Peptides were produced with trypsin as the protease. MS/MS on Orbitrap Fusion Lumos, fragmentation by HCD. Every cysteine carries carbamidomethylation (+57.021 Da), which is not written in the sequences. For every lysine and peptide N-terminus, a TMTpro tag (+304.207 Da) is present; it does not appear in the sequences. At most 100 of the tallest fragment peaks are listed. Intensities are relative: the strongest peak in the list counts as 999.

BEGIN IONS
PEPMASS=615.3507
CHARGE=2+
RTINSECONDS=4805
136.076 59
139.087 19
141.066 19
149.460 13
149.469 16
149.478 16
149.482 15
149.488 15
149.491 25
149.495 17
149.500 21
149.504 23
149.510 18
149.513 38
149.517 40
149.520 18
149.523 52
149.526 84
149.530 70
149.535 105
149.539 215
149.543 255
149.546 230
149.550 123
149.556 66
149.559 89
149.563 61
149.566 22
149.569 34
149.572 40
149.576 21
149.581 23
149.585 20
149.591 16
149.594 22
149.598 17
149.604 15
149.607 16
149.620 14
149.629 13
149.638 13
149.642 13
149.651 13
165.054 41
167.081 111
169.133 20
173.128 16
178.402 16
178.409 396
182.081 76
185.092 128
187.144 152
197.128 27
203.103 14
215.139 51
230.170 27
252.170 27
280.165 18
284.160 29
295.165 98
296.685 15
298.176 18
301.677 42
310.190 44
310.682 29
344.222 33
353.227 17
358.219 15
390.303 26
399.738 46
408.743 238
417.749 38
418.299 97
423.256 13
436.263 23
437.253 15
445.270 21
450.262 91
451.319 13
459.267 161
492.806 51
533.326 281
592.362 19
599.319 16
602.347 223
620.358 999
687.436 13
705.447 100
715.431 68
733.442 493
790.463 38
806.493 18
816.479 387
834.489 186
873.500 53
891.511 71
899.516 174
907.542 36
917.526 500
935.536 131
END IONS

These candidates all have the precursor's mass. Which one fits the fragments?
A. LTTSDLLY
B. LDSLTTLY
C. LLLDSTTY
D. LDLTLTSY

Select B (LDSLTTLY). The matched b and y ions number 4 for A, 8 for B, 2 for C and 3 for D.

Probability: 99%
Assignments: 620.358: b3 | 917.526: b6-H2O | 733.442: b4 | 816.479: b5-H2O | 533.326: b2 | 602.347: b3-H2O | 834.489: b5 | 187.144: internal LT-CO | 935.536: b6 | 185.092: internal TT-H2O | 705.447: a4 | 295.165: y2 | 418.299: b1 | 182.081: y1 | 715.431: b4-H2O | 136.076: imm. Y | 215.139: internal LT | 907.542: a6 | 197.128: internal LT-H2O | 390.303: a1 | 592.362: a3 | 806.493: a5 | 203.103: internal TT